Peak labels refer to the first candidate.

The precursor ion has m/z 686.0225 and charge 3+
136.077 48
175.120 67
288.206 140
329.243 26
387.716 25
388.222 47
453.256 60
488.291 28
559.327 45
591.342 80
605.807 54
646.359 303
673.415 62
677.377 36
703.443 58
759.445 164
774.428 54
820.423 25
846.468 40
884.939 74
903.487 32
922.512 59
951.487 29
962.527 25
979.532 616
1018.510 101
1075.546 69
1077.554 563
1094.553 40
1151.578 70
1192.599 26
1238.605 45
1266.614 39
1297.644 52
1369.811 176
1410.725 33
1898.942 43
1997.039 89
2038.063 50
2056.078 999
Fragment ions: immonium Y 136.077, y1 175.120, y2 288.206, b1 329.243, b4-NH3²⁺ 387.716, y4 488.291, y5 559.327, b3 591.342, y6 646.359, y7 759.445, b4-NH3 774.428, b13²⁺ 820.423, b14²⁺ 884.939, y8 922.512, y9 979.532, b7 1077.554, b9 1297.644, b10 1410.725, parent 2056.078
Peptide call: [TMT6plex]-VFDK[Lactyl]DGNGYISAAELR
Confidence: 70%
Lower-ranked matches: something unlisted, probability 30%
Observed mass: 2055.046 Da

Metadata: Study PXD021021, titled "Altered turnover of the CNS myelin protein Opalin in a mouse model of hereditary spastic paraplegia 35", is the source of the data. Material from Mus musculus was analysed. Protein cleavage by trypsin. Measured on LTQ Orbitrap Velos. These are deconvoluted peaks, so an ion of higher charge, the precursor included, can appear at its 1+ m/z.